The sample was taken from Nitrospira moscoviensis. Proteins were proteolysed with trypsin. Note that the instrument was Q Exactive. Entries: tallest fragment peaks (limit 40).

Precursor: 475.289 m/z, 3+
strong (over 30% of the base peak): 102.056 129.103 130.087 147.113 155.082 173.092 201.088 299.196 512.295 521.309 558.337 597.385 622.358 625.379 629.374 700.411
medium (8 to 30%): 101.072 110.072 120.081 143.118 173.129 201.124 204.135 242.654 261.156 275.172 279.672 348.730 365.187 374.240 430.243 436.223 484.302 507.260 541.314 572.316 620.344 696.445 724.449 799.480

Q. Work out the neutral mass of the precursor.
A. 1422.845 Da, found by subtracting 1.00728 from the m/z and multiplying the difference by 3.

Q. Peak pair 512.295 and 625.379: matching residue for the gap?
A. Gap: 113.084 | Match: leucine or isoleucine (L/I) | Residue mass: 113.084

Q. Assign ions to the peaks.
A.
m/z 101.072: imm(Q)
m/z 129.103: y1-18
m/z 130.087: y1-17
m/z 147.113: y1
m/z 204.135: y2
m/z 279.672: y5^2
m/z 484.302: a5
m/z 512.295: b5
m/z 541.314: y5-17
m/z 558.337: y5
m/z 597.385: a6
m/z 625.379: b6
m/z 629.374: y6
m/z 700.411: y7
m/z 724.449: b7
m/z 799.480: y8

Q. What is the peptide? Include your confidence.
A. GQRGLIVAAPRTGK
Conf.: confident

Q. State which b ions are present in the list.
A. b5, b6 and b7.

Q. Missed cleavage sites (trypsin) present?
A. 2 skipped, after R3 and R11.